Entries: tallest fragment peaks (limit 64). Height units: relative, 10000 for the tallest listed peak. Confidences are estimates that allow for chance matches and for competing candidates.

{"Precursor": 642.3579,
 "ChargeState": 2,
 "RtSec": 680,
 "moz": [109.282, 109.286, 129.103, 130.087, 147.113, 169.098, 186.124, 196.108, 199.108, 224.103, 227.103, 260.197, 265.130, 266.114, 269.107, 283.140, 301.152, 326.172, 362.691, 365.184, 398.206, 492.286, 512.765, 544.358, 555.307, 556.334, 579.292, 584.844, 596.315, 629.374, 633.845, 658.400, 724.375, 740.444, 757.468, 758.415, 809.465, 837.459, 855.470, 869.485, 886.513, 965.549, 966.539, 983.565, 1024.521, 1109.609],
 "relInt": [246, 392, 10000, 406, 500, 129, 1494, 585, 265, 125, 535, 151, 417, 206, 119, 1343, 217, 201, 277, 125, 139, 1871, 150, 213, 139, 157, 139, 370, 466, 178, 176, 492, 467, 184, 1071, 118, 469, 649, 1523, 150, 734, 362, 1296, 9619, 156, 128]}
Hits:
  DGKPEVNRQIK (prob. 0.99)
Chemical formula: C54H94N18O18 | Mass error: +1.5 ppm | Bond coverage: 9 of 10 | Organism: Mus musculus | Neutral mass: 1282.701 Da | Residues whose order the peaks leave open: R8-Q9
Labelled peaks:
mz,ion
129.103,y1-H2O
130.087,y1-NH3
147.113,y1
186.124,int GK
199.108,int PE-CO
227.103,int PE
260.197,y2
283.140,b3-H2O
301.152,b3
326.172,int PEV
398.206,b4
492.286,y8^2
512.765,b9^2
544.358,y4
556.334,y9^2
584.844,y10^2
596.315,int PEVNR
633.845,parent-NH3^2
658.400,y5
724.375,int PEVNRQ
740.444,y6-NH3
757.468,y6
869.485,y7-NH3
886.513,y7
965.549,y8-H2O
966.539,y8-NH3
983.565,y8
1024.521,b9

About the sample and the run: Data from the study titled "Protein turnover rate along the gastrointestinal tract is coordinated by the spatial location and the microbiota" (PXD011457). Organism of origin: Mus musculus. Conditions of this sample: fraction: SAX fraction pH 11. The peptides come from proteins digested with trypsin. Fragmentation = HCD.